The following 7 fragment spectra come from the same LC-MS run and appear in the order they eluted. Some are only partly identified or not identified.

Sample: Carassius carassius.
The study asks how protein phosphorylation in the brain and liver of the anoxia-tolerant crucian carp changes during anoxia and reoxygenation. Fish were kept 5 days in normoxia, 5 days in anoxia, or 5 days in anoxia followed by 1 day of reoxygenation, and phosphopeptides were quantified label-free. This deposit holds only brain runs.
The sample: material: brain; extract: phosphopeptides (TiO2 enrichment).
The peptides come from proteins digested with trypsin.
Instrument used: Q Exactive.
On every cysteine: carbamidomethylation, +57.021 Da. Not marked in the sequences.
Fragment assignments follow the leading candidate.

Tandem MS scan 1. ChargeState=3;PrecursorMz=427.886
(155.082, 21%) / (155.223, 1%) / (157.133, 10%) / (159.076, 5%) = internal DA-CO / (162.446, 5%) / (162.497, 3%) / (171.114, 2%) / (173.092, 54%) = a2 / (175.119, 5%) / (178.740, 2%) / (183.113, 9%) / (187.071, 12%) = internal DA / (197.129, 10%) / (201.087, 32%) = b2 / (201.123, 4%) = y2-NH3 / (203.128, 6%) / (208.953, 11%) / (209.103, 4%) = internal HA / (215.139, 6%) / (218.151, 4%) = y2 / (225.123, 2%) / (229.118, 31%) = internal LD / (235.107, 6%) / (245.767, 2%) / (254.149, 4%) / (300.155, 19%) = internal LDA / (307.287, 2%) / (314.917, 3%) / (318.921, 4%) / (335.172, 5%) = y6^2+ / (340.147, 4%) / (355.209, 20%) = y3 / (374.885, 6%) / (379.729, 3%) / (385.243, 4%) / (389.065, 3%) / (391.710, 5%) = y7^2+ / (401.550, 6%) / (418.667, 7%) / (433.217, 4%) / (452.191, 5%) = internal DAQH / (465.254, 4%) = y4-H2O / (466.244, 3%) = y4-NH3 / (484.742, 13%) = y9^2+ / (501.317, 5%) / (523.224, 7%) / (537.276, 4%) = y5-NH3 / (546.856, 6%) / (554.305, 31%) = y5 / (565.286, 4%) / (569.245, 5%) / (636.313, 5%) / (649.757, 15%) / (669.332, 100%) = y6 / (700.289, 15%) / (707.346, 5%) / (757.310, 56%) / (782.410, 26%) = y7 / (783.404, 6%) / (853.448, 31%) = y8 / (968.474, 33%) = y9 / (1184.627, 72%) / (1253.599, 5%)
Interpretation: AELDALDAQHAK (very strong, 99%)
Modified residues: none
Formula: C54H88N16O20
Matched intensity: 56%
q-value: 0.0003
Observed mass: 1280.636 Da

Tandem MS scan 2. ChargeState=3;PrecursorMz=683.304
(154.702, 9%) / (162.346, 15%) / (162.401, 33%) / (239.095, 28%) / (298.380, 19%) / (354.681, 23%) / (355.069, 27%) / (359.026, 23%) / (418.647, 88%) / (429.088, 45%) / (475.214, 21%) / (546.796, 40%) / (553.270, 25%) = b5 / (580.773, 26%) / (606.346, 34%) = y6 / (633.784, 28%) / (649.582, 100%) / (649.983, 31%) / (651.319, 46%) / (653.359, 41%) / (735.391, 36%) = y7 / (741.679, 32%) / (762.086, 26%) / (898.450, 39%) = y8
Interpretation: SLHSQSS[Phospho]QQSYEGTLSTK (very weak, 20%); SLHSQS[Phospho]SQQSYEGTLSTK (very weak, 15%); SLHSQSSQQS[Phospho]YEGTLSTK (very weak, 10%); S[Phospho]LHSQSSQQSYEGTLSTK (very weak, 5%)
Localization is not certain.
Observed mass: 2046.890 Da

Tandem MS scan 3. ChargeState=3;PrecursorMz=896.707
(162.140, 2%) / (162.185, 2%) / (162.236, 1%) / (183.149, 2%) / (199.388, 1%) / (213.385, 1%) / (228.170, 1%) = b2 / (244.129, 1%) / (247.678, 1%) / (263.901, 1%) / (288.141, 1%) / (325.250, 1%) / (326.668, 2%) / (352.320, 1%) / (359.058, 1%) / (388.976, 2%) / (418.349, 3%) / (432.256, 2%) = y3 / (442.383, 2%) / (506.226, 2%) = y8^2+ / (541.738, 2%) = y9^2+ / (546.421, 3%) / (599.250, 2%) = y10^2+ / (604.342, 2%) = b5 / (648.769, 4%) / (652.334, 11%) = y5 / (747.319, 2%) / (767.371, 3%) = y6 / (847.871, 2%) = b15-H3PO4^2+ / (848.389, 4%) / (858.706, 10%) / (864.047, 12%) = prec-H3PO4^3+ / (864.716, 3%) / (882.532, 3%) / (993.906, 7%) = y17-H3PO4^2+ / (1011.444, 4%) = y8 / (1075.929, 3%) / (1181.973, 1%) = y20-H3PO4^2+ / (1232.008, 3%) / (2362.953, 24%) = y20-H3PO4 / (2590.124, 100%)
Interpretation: KVVNYSQFNES[Phospho]DDADEDYGREK (weak, 50%); KVVNYS[Phospho]QFNESDDADEDYGREK (weak, 40%)
Localization is not certain.
Observed mass: 2687.099 Da

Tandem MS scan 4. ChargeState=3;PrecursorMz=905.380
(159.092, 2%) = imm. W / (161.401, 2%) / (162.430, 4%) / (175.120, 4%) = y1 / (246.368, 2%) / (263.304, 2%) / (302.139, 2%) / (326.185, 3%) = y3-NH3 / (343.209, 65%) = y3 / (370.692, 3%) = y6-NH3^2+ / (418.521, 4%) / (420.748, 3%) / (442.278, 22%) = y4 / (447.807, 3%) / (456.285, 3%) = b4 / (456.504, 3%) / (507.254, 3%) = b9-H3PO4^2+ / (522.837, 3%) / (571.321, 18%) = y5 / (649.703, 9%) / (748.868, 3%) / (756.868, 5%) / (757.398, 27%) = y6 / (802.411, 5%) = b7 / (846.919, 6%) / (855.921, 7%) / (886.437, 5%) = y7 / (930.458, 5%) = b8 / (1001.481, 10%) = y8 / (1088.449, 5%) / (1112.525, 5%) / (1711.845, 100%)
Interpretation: KIVDSCVQT[Phospho]DDEDQDEWEVPAR (very strong, 98%)
Modified residues: phosphorylation on T9
Formula: C109H169N30O47PS
Matched intensity: 51%
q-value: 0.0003
Observed mass: 2713.118 Da

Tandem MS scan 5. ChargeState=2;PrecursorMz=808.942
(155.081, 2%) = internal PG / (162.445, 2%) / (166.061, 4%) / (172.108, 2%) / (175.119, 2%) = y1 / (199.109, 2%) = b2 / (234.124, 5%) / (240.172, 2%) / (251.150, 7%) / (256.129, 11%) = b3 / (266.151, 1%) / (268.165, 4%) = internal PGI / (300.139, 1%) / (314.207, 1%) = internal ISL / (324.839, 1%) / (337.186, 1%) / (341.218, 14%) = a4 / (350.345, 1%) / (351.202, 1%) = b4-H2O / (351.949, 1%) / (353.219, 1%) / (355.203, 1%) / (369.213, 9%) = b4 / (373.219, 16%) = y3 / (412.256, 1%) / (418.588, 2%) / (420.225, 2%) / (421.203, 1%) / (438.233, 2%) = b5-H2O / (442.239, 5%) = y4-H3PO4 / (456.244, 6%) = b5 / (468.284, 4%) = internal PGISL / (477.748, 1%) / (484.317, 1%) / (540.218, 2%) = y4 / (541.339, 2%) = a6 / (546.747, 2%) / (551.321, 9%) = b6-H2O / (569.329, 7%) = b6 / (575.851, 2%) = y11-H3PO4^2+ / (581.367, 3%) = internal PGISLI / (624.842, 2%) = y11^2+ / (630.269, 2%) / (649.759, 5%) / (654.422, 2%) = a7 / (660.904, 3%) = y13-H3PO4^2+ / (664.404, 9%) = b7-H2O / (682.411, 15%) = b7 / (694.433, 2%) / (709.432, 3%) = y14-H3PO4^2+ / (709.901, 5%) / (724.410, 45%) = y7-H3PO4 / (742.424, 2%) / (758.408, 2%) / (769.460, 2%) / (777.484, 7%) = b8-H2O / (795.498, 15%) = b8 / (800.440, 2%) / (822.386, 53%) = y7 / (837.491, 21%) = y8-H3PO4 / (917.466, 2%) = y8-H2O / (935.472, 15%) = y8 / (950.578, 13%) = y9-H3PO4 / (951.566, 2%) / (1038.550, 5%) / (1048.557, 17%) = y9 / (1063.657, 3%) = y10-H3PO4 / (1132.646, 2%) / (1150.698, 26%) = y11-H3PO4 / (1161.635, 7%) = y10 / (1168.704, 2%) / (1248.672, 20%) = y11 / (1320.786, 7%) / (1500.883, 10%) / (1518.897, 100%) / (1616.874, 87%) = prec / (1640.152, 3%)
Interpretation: TPGISLIIPGKS[Phospho]PTR (very strong, 99%)
Modified residues: phosphorylation on S12
Formula: C69H122N19O23P
Matched intensity: 71%
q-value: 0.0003
Observed mass: 1615.869 Da

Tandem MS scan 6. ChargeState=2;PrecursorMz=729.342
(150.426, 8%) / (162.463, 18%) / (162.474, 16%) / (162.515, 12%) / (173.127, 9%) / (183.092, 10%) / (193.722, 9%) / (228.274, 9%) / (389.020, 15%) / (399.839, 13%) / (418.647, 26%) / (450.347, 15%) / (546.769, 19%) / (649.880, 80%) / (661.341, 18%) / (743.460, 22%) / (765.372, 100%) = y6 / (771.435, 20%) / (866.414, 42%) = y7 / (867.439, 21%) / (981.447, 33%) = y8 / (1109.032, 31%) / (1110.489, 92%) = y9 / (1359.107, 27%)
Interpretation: FSIEDTPVCFSR (strong, 90%)
Modified residues: only the fixed ones
Formula: C64H96N16O21S
Matched intensity: 40%
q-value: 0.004
Observed mass: 1456.669 Da

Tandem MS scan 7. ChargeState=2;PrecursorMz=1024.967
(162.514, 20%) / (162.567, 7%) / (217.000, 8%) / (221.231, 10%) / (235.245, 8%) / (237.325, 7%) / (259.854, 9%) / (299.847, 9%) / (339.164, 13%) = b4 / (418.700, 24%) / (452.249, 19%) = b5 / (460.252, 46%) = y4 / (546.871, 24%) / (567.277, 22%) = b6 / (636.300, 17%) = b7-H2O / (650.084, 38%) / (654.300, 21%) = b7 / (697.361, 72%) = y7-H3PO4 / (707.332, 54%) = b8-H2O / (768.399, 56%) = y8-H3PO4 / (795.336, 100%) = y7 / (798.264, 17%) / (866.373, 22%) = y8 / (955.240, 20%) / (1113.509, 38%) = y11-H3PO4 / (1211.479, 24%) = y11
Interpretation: [Gln->pyro-Glu]-QVAGLDSALSEEAPAS[Phospho]PSTR (strong, 90%)
Modified residues: cyclisation to pyroglutamate on the N-terminus and phosphorylation on S16
Formula: C82H134N23O36P
Matched intensity: 71%
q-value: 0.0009
Observed mass: 2047.919 Da